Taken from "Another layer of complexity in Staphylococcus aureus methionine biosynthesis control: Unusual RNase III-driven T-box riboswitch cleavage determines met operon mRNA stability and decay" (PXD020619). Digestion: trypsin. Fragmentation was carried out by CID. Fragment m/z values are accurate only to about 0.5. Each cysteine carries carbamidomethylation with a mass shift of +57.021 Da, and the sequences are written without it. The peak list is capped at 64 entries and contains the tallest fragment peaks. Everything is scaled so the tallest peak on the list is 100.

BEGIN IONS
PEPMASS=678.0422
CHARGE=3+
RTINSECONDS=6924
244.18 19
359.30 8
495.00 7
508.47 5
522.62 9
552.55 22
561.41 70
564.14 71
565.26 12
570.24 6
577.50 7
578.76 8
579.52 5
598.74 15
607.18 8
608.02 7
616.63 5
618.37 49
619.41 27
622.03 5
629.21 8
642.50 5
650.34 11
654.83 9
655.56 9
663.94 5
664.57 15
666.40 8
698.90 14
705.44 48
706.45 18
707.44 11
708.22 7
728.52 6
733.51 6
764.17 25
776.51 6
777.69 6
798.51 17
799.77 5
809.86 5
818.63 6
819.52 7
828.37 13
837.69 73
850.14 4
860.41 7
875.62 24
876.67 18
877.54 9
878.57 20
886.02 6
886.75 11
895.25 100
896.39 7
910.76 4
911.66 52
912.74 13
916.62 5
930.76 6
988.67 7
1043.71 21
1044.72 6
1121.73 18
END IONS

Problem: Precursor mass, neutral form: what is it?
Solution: 2031.105 Da, the result of (m/z minus 1.00728) times 3.

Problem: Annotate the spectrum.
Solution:
244.18  y2 +PK
359.30  y3 +D
577.50  y5 +AF
705.44  y6 +Q
776.51  y7 +A
877.54  y8 +T
1121.73  y10 +PF
561.41  y10++
916.62  y16++
798.51  b7
911.66  b8 +L
629.21  b11++ +PFT
664.57  b12++ +A
728.52  b13++ +Q
764.17  b14++ +A
837.69  b15++ +F
895.25  b16++ +D
552.55  y10-H2O++
655.56  b12-H2O++
886.02  b16-H2O++
706.45  y6 iso1
912.74  b8 iso1

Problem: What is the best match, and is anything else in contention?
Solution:
1. SLINKEILPFTAQAFDPK [99%]